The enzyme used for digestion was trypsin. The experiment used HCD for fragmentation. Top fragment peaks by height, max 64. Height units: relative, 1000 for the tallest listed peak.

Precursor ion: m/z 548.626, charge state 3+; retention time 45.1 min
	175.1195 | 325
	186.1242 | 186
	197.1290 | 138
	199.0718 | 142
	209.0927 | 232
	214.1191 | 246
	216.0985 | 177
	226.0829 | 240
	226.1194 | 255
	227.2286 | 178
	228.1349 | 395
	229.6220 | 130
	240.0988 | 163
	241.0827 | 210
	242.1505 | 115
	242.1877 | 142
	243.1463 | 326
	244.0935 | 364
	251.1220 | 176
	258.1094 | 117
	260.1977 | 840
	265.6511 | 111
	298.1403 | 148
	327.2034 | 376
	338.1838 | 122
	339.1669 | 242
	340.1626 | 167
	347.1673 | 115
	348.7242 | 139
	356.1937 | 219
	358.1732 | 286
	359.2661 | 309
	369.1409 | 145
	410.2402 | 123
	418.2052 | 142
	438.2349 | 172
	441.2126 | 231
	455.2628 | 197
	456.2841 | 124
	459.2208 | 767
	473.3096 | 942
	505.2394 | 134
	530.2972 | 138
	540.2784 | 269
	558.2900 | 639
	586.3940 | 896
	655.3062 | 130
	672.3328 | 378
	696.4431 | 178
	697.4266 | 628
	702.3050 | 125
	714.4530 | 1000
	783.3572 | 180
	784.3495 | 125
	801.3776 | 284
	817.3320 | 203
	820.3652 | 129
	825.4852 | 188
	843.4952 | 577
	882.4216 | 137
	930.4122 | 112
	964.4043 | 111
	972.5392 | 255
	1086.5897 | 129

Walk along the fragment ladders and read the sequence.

The precursor has m/z 548.626 and charge 3+, which gives a neutral mass of 1642.856 Da.

The y series goes from the C-terminus, and its starting value is water plus a proton (19.018):
y2 260.1977: +241.1799 = a gap consistent with K + L/I
y3 359.2661: +99.0684 = V
y4 473.3096: +114.0435 = N
y5 586.3940: +113.0844 = L/I
y6 714.4530: +128.0590 = Q
y7 843.4952: +129.0422 = E
y8 972.5392: +129.0440 = E
y9 1086.5897: +114.0505 = N
Mass difference, last y ion to MH+: 557.27 = a gap that this step does not resolve

Reading from the N-terminal end, the b series starts at a proton (1.007):
b2 243.1463: +242.1390 = a gap consistent with E + L/I, or K + N
b3 358.1732: +115.0269 = D
b4 459.2208: +101.0476 = T
b5 558.2900: +99.0692 = V
b6 672.3328: +114.0428 = N
b7 801.3776: +129.0448 = E
b8 930.4122: +129.0346 = E

From these steps alone: [242.1390]DTVNEEQLNV[241.1799]. Leu and Ile weigh the same, so both are written L.

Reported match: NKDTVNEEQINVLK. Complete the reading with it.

Gap 242.1390 -> NK (242.138)
Gap 241.1799 -> LK (241.179)
Whole peptide: calculated 1642.853 Da, measured 1642.856.

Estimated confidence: 0.99
Assigned peaks:
  186.1242 int(VN-CO)
  214.1191 int(VN)
  216.0985 int(NE-CO)
  226.0829 int(NE-H2O)
  226.1194 b2-NH3
  228.1349 int(IN)
  240.0988 int(EQ-H2O)
  242.1505 int(QI)
  242.1877 y2-H2O
  243.1463 b2
  244.0935 int(NE)
  258.1094 int(EQ)
  260.1977 y2
  327.2034 int(INV)
  340.1626 b3-H2O
  356.1937 int(QIN)
  358.1732 b3
  359.2661 y3
  441.2126 b4-H2O
  455.2628 int(QINV)
  456.2841 y4-NH3
  459.2208 b4
  473.3096 y4
  530.2972 a5
  540.2784 b5-H2O
  558.2900 b5
  586.3940 y5
  655.3062 b6-NH3
  672.3328 b6
  697.4266 y6-NH3
  714.4530 y6
  784.3495 b7-NH3
  801.3776 b7
  825.4852 y7-H2O
  843.4952 y7
  930.4122 b8
  972.5392 y8
  1086.5897 y9